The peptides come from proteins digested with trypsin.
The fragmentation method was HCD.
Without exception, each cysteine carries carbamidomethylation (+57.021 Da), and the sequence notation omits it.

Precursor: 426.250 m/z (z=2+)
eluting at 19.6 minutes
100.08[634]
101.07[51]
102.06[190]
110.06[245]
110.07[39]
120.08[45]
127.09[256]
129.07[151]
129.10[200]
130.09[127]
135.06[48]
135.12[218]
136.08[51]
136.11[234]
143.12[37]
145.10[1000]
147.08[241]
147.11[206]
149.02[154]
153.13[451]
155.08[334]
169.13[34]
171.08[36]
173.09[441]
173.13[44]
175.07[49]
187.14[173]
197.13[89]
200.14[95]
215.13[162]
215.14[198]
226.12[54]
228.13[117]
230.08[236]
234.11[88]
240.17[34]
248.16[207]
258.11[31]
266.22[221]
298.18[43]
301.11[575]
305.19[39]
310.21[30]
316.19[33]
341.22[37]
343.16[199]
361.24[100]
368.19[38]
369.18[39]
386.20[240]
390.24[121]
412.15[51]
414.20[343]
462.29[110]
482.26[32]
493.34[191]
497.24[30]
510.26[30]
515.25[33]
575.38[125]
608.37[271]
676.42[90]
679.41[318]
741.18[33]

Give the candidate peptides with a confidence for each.
ATADNLIK(+6.02) (0.99)

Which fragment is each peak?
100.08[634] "?"
101.07[51] "?"
102.06[190] "?"
110.06[245] "?"
110.07[39] "?"
120.08[45] "?"
127.09[256] "?"
129.07[151] "?"
129.10[200] "?"
130.09[127] "?"
135.06[48] "?"
135.12[218] "y1-H2O"
136.08[51] "?"
136.11[234] "y1-NH3"
143.12[37] "?"
145.10[1000] "a2"
147.08[241] "?"
147.11[206] "?"
149.02[154] "?"
153.13[451] "y1"
155.08[334] "b2-H2O"
169.13[34] "?"
171.08[36] "?"
173.09[441] "b2"
173.13[44] "?"
175.07[49] "?"
187.14[173] "?"
197.13[89] "?"
200.14[95] "?"
215.13[162] "?"
215.14[198] "?"
226.12[54] "b3-H2O"
228.13[117] "?"
230.08[236] "?"
234.11[88] "?"
240.17[34] "?"
248.16[207] "?"
258.11[31] "?"
266.22[221] "y2"
298.18[43] "?"
301.11[575] "internal ADN"
305.19[39] "?"
310.21[30] "?"
316.19[33] "?"
341.22[37] "internal NLI"
343.16[199] "internal DNL"
361.24[100] "?"
368.19[38] "?"
369.18[39] "?"
386.20[240] "?"
390.24[121] "?"
412.15[51] "?"
414.20[343] "internal ADNL"
462.29[110] "?"
482.26[32] "?"
493.34[191] "y4"
497.24[30] "?"
510.26[30] "?"
515.25[33] "?"
575.38[125] "?"
608.37[271] "y5"
676.42[90] "?"
679.41[318] "y6"
741.18[33] "?"

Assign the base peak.
It is a2 at m/z 145.10: the first 2 residues (AT), charge 1+, minus CO.

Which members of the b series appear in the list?
b2.